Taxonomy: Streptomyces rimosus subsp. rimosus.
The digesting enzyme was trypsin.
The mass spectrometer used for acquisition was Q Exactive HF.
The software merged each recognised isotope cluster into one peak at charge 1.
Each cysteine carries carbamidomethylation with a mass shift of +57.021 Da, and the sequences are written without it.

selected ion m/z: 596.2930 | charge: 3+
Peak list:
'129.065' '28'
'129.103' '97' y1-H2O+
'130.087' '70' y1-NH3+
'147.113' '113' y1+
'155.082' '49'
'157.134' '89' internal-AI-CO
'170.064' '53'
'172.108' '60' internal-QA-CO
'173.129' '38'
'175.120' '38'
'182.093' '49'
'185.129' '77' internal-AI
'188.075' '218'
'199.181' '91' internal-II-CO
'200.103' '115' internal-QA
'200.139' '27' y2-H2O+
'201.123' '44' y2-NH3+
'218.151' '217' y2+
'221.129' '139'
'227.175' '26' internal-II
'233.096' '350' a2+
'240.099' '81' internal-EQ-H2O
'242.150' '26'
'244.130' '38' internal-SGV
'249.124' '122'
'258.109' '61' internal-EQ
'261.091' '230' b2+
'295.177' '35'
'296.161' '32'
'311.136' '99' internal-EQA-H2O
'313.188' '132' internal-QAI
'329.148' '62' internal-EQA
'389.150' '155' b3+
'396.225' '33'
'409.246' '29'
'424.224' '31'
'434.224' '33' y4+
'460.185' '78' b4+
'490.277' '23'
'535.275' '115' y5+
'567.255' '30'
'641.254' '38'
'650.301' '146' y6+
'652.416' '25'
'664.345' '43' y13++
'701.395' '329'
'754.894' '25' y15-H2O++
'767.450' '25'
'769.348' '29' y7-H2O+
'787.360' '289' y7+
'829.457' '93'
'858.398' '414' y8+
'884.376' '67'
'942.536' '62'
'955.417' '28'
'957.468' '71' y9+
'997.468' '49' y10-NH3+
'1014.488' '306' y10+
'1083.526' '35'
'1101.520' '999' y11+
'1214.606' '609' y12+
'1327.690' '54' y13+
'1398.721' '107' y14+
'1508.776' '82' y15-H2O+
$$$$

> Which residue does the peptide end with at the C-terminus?
Lysine (K)

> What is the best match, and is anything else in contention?
MEQAIISGVAHDTSEAK (prob. 0.99)